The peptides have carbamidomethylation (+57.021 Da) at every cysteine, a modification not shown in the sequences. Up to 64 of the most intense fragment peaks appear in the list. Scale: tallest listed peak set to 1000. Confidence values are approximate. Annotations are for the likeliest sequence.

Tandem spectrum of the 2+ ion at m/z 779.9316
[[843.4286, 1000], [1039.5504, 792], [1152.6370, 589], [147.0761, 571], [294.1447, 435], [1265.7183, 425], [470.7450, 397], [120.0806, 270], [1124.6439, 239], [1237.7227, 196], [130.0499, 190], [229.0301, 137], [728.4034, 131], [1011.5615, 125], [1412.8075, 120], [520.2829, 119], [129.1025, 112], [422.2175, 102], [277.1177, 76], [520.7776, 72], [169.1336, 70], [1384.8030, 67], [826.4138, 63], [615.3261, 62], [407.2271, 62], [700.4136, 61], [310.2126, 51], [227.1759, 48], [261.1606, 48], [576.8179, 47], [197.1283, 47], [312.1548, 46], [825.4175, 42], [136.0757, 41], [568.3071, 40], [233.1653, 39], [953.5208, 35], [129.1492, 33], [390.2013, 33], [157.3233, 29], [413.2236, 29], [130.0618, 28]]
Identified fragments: y1 +Q (147.0761), y2 +F (294.1447), y3 +L (407.2271), b6 (615.3261), b7 +I (728.4034), b8 +D (843.4286), b8²⁺ (422.2175), b9²⁺ +P (470.7450), b10 +V (1039.5504), b10²⁺ (520.2829), b11 +I (1152.6370), b11²⁺ (576.8179), b12 +L (1265.7183), y1-NH3 (130.0499), y2-NH3 (277.1177), y3-NH3 (390.2013), b8-H2O (825.4175), b8-NH3 (826.4138), b11-NH3²⁺ (568.3071), a7 (700.4136), a10 (1011.5615), a11 (1124.6439), a12 (1237.7227), int PV-CO (169.1336), int PV (197.1283), int IL (227.1759), int LF-CO (233.1653), int LF (261.1606), int PVI (310.2126), int DPV (312.1548), imm. F (120.0806)
Likeliest peptide: RSVGNTIDPVILFQ [99%]
Mods: none
Backbone bonds with an ion: 8 of 13
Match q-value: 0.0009
Species: Homo sapiens
Cleavage: one end was not made by the enzyme

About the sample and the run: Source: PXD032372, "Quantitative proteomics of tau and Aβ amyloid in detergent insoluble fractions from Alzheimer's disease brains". The sample comes from Homo sapiens. Sample conditions: material: frontal cortex; clinical group: Alzheimer's disease. The sample was digested using Lys-N. The peptide ions were fragmented by HCD; the mass spectrometer was Orbitrap Eclipse.